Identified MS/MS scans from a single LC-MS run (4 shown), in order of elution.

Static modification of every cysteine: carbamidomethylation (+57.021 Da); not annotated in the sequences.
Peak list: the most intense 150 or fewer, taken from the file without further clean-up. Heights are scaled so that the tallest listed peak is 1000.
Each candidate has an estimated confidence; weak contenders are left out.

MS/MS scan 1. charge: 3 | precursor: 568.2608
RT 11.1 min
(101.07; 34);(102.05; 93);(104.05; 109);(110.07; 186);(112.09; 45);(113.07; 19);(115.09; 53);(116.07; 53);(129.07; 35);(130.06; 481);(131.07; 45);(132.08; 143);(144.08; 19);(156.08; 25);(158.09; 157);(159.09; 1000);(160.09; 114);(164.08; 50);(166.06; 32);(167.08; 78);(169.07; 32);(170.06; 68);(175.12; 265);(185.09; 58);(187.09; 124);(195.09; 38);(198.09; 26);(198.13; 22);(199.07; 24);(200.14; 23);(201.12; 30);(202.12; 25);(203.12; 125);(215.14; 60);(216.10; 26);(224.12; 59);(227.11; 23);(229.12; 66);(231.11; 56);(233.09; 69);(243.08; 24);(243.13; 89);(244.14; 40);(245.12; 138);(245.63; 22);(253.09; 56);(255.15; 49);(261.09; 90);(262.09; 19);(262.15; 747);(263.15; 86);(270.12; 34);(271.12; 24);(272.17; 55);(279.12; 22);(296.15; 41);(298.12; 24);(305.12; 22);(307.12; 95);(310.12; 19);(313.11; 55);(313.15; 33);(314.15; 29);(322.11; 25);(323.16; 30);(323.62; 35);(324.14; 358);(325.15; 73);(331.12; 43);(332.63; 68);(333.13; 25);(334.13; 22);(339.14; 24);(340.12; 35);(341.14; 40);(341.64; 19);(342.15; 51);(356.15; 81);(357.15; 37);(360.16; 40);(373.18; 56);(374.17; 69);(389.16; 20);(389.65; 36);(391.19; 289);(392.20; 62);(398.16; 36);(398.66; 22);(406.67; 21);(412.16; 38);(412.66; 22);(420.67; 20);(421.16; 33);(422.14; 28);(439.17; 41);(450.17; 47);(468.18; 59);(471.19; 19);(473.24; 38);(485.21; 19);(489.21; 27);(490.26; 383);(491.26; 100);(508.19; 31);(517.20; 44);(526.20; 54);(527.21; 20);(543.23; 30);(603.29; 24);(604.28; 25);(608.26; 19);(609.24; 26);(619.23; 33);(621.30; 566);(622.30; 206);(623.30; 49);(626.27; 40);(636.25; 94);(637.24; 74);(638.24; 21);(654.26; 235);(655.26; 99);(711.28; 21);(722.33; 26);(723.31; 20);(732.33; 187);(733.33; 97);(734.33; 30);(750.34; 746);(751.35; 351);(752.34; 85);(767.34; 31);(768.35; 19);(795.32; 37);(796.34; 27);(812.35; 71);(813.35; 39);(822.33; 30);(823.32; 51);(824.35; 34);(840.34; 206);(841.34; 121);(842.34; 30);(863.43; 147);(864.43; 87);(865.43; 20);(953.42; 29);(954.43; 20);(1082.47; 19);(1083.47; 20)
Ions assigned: 175.12 y1+ +R | 262.15 y2+ +S | 391.19 y3+ +E | 490.26 y4+ +V | 245.63 y4++ | 621.30 y5+ +M | 750.34 y6+ +E | 863.43 y7+ +L | 324.14 b2+ +WH | 439.17 b3+ +N(deam) | 526.20 b4+ +S | 654.26 b5+ +Q | 840.34 b6+ +W | 420.67 b6++ | 953.42 b7+ +L | 1082.47 b8+ +E | 158.09 y1-NH3+ | 244.14 y2-H2O+ | 245.12 y2-NH3+ | 373.18 y3-H2O+ | 374.17 y3-NH3+ | 473.24 y4-NH3+ | 603.29 y5-H2O+ | 604.28 y5-NH3+ | 732.33 y6-H2O+ | 421.16 b3-H2O+ | 508.19 b4-H2O+ | 636.25 b5-H2O+ | 822.33 b6-H2O+ | 412.16 b6-NH3++ | 296.15 a2+ | 626.27 a5+ | 812.35 a6+ | 198.09 int. SQ-H2O | 201.12 int. VE-CO | 203.12 int. MV-CO | 215.14 int. LE-CO | 216.10 int. SQ | 229.12 int. VE | 231.11 int. MV | 233.09 int. EM-CO | 243.08 int. EM-H2O | 243.13 int. LE | 253.09 int. HN(deam) | 261.09 int. EM | 313.11 int. N(deam)SQ-H2O | 322.11 int. HN(deam)S-H2O | 331.12 int. N(deam)SQ | 340.12 int. HN(deam)S | 342.15 int. EMV-H2O | 360.16 int. EMV | 468.18 int. HN(deam)SQ | 517.20 int. N(deam)SQW | 101.07 imm(Q) | 102.05 imm(E) | 104.05 imm(M) | 110.07 imm(H) | 112.09 imm(R-NH3) | 159.09 imm(W) | 160.09 imm(W) M+1 | 262.09 int. EM M+1 | 263.15 y2+ M+1 | 325.15 b2+ M+1 | 392.20 y3+ M+1 | 412.66 b6-NH3++ M+1 | 491.26 y4+ M+1 | 527.21 b4+ M+1 | 622.30 y5+ M+1 | 623.30 y5+ M+2 | 655.26 b5+ M+1 | 733.33 y6-H2O+ M+1 | 734.33 y6-H2O+ M+2 | 751.35 y6+ M+1 | 752.34 y6+ M+2 | 813.35 a6+ M+1 | 841.34 b6+ M+1 | 842.34 b6+ M+2 | 864.43 y7+ M+1 | 865.43 y7+ M+2 | 954.43 b7+ M+1 | 1083.47 b8+ M+1
Likeliest peptide: WHN(deam)SQWLEMVESR
Certainty: 0.99
Precursor error: +2.1 ppm
Protein's organism: Mus musculus

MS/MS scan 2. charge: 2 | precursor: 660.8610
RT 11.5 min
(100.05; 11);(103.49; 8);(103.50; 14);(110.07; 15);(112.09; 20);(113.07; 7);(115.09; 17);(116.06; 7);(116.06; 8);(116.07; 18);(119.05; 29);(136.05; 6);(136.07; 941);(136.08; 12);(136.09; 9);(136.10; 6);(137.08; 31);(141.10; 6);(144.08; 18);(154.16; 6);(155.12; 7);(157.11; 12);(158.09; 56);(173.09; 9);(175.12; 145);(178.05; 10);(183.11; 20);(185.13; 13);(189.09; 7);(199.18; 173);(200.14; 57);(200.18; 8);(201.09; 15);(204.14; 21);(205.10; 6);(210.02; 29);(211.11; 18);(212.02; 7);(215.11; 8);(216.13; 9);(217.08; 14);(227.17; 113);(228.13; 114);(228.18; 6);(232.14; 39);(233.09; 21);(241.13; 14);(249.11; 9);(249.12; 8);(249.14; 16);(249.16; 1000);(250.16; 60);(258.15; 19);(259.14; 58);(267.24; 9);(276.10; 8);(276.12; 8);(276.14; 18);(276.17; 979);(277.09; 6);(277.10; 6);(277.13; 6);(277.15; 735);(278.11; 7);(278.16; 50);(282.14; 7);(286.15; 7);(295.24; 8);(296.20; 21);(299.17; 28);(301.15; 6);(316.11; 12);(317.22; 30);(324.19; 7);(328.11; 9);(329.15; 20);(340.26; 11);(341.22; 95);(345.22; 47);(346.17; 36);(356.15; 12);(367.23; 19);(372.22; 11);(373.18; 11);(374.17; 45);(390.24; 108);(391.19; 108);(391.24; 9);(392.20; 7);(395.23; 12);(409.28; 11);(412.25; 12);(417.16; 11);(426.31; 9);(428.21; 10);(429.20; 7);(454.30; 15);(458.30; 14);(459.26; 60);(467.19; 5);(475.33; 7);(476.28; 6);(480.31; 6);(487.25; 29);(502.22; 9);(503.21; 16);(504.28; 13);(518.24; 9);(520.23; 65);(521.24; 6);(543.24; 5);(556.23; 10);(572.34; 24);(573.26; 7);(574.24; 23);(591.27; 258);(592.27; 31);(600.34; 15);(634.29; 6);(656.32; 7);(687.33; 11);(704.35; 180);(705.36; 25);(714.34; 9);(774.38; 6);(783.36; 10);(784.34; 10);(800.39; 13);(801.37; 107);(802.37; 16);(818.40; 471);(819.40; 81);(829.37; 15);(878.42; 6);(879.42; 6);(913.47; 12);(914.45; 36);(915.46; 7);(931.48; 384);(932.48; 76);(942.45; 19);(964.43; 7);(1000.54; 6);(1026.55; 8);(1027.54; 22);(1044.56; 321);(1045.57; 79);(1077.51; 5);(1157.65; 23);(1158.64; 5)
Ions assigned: 175.12 y1+ +R | 276.17 y2+ +T | 391.19 y3+ +D | 520.23 y4+ +E | 591.27 y5+ +A | 704.35 y6+ +L | 818.40 y7+ +N | 931.48 y8+ +L | 1044.56 y9+ +L | 1157.65 y10+ +L | 277.15 b2+ +YL | 390.24 b3+ +L | 157.11 y1-H2O+ | 158.09 y1-NH3+ | 258.15 y2-H2O+ | 259.14 y2-NH3+ | 373.18 y3-H2O+ | 374.17 y3-NH3+ | 502.22 y4-H2O+ | 503.21 y4-NH3+ | 573.26 y5-H2O+ | 574.24 y5-NH3+ | 687.33 y6-NH3+ | 800.39 y7-H2O+ | 801.37 y7-NH3+ | 913.47 y8-H2O+ | 914.45 y8-NH3+ | 1026.55 y9-H2O+ | 372.22 b3-H2O+ | 600.34 b5-NH3+ | 1027.54 b9-H2O+ | 249.16 a2+ | 173.09 int. AE-CO | 185.13 int. LA | 189.09 int. DT-CO | 199.18 int. LL-CO | 200.14 int. LN-CO | 201.09 int. AE | 217.08 int. DT | 227.17 int. LL | 228.13 int. LN | 299.17 int. NLA | 316.11 int. AED | 340.26 int. LLL | 341.22 int. LLN | 412.25 int. LNLA | 417.16 int. AEDT | 428.21 int. NLAE | 429.20 int. LAED | 454.30 int. LLLN | 112.09 imm(R-NH3) | 136.07 imm(Y) | 200.18 int. LL-CO M+1 | 228.18 int. LL M+1 | 250.16 a2+ M+1 | 278.16 b2+ M+1 | 391.24 b3+ M+1 | 392.20 y3+ M+1 | 592.27 y5+ M+1 | 705.36 y6+ M+1 | 802.37 y7-NH3+ M+1 | 819.40 y7+ M+1 | 915.46 y8-NH3+ M+1 | 932.48 y8+ M+1 | 1045.57 y9+ M+1 | 1158.64 y10+ M+1
Likeliest peptide: YLLLNLAEDTR
Certainty: 0.99
Precursor error: -0.8 ppm
Protein's organism: Mus musculus
Cleavage: one end was not made by the enzyme

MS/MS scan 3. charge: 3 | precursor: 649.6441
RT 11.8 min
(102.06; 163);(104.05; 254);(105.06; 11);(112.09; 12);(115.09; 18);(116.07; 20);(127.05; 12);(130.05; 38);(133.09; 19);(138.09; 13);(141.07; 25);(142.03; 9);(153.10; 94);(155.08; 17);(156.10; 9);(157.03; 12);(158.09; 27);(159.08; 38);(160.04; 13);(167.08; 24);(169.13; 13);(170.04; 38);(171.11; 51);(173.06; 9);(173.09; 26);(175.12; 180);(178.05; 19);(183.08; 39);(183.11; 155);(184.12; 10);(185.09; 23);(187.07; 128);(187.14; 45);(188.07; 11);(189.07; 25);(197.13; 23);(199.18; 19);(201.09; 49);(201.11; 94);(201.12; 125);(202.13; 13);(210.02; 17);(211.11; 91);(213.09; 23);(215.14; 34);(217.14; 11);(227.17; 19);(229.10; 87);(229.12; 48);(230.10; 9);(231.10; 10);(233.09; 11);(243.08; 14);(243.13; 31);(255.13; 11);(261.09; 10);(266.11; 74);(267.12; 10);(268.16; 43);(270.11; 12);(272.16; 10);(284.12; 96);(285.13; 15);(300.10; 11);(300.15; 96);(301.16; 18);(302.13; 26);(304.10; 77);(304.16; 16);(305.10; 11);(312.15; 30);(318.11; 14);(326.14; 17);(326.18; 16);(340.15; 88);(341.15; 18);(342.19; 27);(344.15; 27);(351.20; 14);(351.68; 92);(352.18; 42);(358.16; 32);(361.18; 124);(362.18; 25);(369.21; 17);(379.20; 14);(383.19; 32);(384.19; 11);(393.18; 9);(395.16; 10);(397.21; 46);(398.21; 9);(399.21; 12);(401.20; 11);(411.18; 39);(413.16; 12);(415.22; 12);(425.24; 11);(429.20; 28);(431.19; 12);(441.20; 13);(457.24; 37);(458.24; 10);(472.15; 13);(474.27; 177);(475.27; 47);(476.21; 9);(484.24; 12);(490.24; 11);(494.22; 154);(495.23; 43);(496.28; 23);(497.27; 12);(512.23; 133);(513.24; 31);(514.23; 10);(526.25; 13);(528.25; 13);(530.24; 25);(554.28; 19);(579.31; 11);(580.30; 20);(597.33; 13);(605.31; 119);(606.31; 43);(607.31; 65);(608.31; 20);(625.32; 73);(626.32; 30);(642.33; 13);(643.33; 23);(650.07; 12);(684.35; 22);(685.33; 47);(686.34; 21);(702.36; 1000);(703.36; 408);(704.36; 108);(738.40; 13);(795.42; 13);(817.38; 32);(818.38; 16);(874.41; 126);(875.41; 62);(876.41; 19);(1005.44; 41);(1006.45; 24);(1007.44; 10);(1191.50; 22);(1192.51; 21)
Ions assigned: 175.12 y1+ +R | 304.16 y2+ +E | 361.18 y3+ +G | 474.27 y4+ +L | 605.31 y5+ +M | 702.36 y6+ +P | 351.68 y6++ | 817.38 y7+ +D | 874.41 y8+ +G | 1005.44 y9+ +M | 1191.50 y11+ +GE | 229.12 b2+ +EV | 358.16 b3+ +E | 429.20 b4+ +A | 530.24 b5+ +T | 643.33 b6+ +I | 158.09 y1-NH3+ | 344.15 y3-NH3+ | 457.24 y4-NH3+ | 684.35 y6-H2O+ | 685.33 y6-NH3+ | 494.22 y9-H2O++ | 211.11 b2-H2O+ | 340.15 b3-H2O+ | 411.18 b4-H2O+ | 512.23 b5-H2O+ | 625.32 b6-H2O+ | 738.40 b7-H2O+ | 795.42 b8-H2O+ | 102.06 a1+ | 201.12 a2+ | 401.20 a4+ | 155.08 int. AT-H2O | 159.08 int. GE-CO | 171.11 int. LG | 173.06 int. GD | 173.09 int. AT | 183.08 int. EA-H2O | 185.09 int. DP-CO | 187.07 int. GE | 187.14 int. TI-CO | 189.07 int. MG | 197.13 int. TI-H2O | 199.18 int. IL-CO | 201.09 int. EA | 201.11 int. PM-CO | 213.09 int. DP | 215.14 int. TI | 227.17 int. IL | 229.10 int. PM | 233.09 int. EM-CO | 243.08 int. EM-H2O | 261.09 int. EM | 270.11 int. GDP | 300.10 int. GEM-H2O | 300.15 int. VEA | 304.10 int. MGD | 318.11 int. GEM | 399.21 int. PMLG | 415.22 int. EATI | 431.19 int. LGEM | 104.05 imm(M) | 112.09 imm(R-NH3) | 105.06 imm(M) M+1 | 188.07 int. GE M+1 | 202.13 a2+ M+1 | 230.10 int. PM M+1 | 301.16 int. VEA M+1 | 305.10 int. MGD M+1 | 341.15 b3-H2O+ M+1 | 352.18 y6++ M+1 | 362.18 y3+ M+1 | 458.24 y4-NH3+ M+1 | 475.27 y4+ M+1 | 513.24 b5-H2O+ M+1 | 606.31 y5+ M+1 | 626.32 b6-H2O+ M+1 | 686.34 y6-NH3+ M+1 | 703.36 y6+ M+1 | 704.36 y6+ M+2 | 818.38 y7+ M+1 | 875.41 y8+ M+1 | 876.41 y8+ M+2 | 1006.45 y9+ M+1 | 1192.51 y11+ M+1
Likeliest peptide: EVEATILGEMGDPMLGER
Certainty: 0.99
Precursor error: -1.0 ppm
Protein's organism: Mus musculus
Cleavage: one end was not made by the enzyme

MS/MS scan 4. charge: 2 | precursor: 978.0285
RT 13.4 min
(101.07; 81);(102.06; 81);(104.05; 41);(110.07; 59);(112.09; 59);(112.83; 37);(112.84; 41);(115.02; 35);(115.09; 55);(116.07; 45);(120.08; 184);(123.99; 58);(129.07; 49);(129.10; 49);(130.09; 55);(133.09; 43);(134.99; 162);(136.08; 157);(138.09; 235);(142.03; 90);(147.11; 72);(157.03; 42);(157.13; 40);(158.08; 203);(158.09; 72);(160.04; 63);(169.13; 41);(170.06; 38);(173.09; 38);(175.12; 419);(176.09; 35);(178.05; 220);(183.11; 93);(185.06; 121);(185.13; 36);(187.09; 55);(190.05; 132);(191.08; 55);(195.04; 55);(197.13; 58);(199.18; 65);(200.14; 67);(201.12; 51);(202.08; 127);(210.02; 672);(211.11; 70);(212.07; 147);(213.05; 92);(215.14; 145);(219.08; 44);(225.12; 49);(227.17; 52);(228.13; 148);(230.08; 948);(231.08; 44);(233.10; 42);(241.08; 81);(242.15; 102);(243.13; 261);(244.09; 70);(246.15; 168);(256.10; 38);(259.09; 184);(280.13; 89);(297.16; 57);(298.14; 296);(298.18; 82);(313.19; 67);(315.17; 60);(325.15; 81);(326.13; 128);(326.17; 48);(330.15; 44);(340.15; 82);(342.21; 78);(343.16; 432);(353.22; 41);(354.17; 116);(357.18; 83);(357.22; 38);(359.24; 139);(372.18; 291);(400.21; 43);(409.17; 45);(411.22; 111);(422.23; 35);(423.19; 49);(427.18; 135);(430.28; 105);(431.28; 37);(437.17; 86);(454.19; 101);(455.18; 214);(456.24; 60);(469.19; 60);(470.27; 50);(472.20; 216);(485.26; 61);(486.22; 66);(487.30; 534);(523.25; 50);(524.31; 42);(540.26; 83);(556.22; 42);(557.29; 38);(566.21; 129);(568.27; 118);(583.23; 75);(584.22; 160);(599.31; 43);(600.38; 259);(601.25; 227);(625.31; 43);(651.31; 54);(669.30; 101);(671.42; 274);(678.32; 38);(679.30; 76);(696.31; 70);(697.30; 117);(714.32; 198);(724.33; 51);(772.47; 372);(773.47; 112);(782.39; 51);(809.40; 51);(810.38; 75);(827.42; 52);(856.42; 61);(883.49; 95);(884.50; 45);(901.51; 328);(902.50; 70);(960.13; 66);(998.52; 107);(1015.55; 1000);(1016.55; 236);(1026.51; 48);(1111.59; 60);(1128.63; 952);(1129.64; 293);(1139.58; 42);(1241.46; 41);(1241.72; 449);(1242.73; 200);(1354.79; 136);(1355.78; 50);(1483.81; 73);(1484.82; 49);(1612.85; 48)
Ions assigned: 175.12 y1+ +R | 246.15 y2+ +A | 359.24 y3+ +L | 430.28 y4+ +A | 487.30 y5+ +G | 600.38 y6+ +L | 671.42 y7+ +A | 772.47 y8+ +T | 901.51 y9+ +E | 1015.55 y10+ +N | 1128.63 y11+ +L | 1241.72 y12+ +L | 230.08 b2+ +DN | 343.16 b3+ +L | 472.20 b4+ +E | 601.25 b5+ +E | 714.32 b6+ +L | 827.42 b7+ +L | 158.09 y1-NH3+ | 342.21 y3-NH3+ | 470.27 y5-NH3+ | 998.52 y10-NH3+ | 212.07 b2-H2O+ | 213.05 b2-NH3+ | 325.15 b3-H2O+ | 326.13 b3-NH3+ | 454.19 b4-H2O+ | 455.18 b4-NH3+ | 583.23 b5-H2O+ | 584.22 b5-NH3+ | 696.31 b6-H2O+ | 697.30 b6-NH3+ | 809.40 b7-H2O+ | 810.38 b7-NH3+ | 202.08 a2+ | 315.17 a3+ | 101.07 int. GA-CO | 129.07 int. GA | 157.13 int. AL-CO | 173.09 int. TA | 185.13 int. AL | 199.18 int. LL-CO | 200.14 int. NL-CO | 215.14 int. LE-CO | 225.12 int. LE-H2O | 227.17 int. LL | 228.13 int. NL | 241.08 int. EE-H2O | 242.15 int. ALG | 243.13 int. LE | 244.09 int. NE | 259.09 int. EE | 313.19 int. ALGA | 354.17 int. LEE-H2O | 357.18 int. NLE | 372.18 int. LEE | 485.26 int. LEEL | 486.22 int. NLEE | 102.06 imm(E) | 112.09 imm(R-NH3) | 231.08 b2+ M+1 | 431.28 y4+ M+1 | 773.47 y8+ M+1 | 1016.55 y10+ M+1 | 1129.64 y11+ M+1 | 1242.73 y12+ M+1
Likeliest peptide: DNLEELLLNETALGALAR
Certainty: 0.99
Precursor error: +2.7 ppm
Protein's organism: Mus musculus
Cleavage: one end was not made by the enzyme

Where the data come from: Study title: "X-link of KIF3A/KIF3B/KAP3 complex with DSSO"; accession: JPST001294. Sample from Mus musculus. Sample details: material: purified KIF3A/KIF3B/KAP3 protein complex; treatment: cross-linked with DSSO. Proteolytic enzyme: trypsin. Acquisition details: instrument Q Exactive, fragmentation HCD.